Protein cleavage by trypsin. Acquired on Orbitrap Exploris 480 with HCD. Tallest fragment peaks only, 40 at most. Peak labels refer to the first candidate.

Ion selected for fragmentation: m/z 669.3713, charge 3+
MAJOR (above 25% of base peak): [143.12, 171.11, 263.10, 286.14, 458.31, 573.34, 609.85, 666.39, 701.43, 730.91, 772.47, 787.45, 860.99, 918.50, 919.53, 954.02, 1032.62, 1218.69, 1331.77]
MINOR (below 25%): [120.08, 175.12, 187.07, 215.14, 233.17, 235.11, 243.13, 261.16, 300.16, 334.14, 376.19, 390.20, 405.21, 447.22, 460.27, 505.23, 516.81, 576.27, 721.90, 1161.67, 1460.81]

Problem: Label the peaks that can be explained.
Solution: 919.53: y8, 730.91: y13++, 143.12: a2, 666.39: y12++, 787.45: y14++, 1218.69: y11, 286.14: b3, 171.11: b2, 609.85: y11++, 918.50: y16++, 772.47: y7, 1032.62: y9, 954.02: y17++, 860.99: y15++, 458.31: y4, 701.43: y6, 263.10: internal-DF, 1331.77: y12, 573.34: y5, 120.08: immonium F, 334.14: internal-ADF, 235.11: internal-DF-CO, 721.90: y13-H2O++, 243.13: internal-LE, 376.19: internal-DFL, 516.81: y9++, 505.23: internal-DFLE, 300.16: internal-ELG, 447.22: internal-ADFL, 1161.67: y10, 175.12: y1, 1460.81: y13, 215.14: internal-LE-CO, 261.16: internal-FL, 460.27: y8++, 233.17: internal-FL-CO, 187.07: internal-AD, 390.20: internal-FLE

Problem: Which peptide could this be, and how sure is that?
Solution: VADFLELGELFAKDALVR
ID confidence: 99%